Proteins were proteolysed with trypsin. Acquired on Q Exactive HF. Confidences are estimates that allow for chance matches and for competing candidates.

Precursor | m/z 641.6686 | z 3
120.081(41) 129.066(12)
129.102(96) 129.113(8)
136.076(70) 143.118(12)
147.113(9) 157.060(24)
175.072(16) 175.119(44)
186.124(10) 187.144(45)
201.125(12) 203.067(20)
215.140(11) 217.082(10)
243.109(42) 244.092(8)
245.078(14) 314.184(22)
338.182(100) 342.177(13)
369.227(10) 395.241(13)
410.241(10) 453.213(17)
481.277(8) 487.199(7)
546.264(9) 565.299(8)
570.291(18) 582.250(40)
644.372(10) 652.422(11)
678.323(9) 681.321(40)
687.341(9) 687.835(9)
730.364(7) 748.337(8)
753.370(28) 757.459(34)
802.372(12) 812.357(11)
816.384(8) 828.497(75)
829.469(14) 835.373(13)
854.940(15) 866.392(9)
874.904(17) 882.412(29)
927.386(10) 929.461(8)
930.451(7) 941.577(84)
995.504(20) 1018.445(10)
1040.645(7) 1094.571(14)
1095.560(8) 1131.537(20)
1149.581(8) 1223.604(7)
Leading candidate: TLKDELEVIEGMKFDR (prob. 0.99)
Molecular formula: C84H139N21O28S
Precursor error: +1.1 ppm
Intensity explained: 21%
Backbone bonds with an ion: 8 of 15
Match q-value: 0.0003
Identified fragments:
120.081(41)(imm F) 129.066(12)(unknown)
129.102(96)(unknown) 129.113(8)(imm R)
136.076(70)(unknown) 143.118(12)(unknown)
147.113(9)(unknown) 157.060(24)(unknown)
175.072(16)(unknown) 175.119(44)(y1)
186.124(10)(unknown) 187.144(45)(a2)
201.125(12)(unknown) 203.067(20)(unknown)
215.140(11)(b2) 217.082(10)(unknown)
243.109(42)(unknown) 244.092(8)(unknown)
245.078(14)(unknown) 314.184(22)(unknown)
338.182(100)(unknown) 342.177(13)(unknown)
369.227(10)(unknown) 395.241(13)(unknown)
410.241(10)(unknown) 453.213(17)(unknown)
481.277(8)(unknown) 487.199(7)(unknown)
546.264(9)(unknown) 565.299(8)(y4)
570.291(18)(y14^3+) 582.250(40)(unknown)
644.372(10)(unknown) 652.422(11)(unknown)
678.323(9)(unknown) 681.321(40)(unknown)
687.341(9)(unknown) 687.835(9)(unknown)
730.364(7)(unknown) 748.337(8)(unknown)
753.370(28)(y6) 757.459(34)(unknown)
802.372(12)(unknown) 812.357(11)(unknown)
816.384(8)(unknown) 828.497(75)(unknown)
829.469(14)(unknown) 835.373(13)(unknown)
854.940(15)(y14^2+) 866.392(9)(unknown)
874.904(17)(unknown) 882.412(29)(y7)
927.386(10)(unknown) 929.461(8)(unknown)
930.451(7)(unknown) 941.577(84)(unknown)
995.504(20)(y8) 1018.445(10)(unknown)
1040.645(7)(unknown) 1094.571(14)(y9)
1095.560(8)(unknown) 1131.537(20)(unknown)
1149.581(8)(unknown) 1223.604(7)(y10)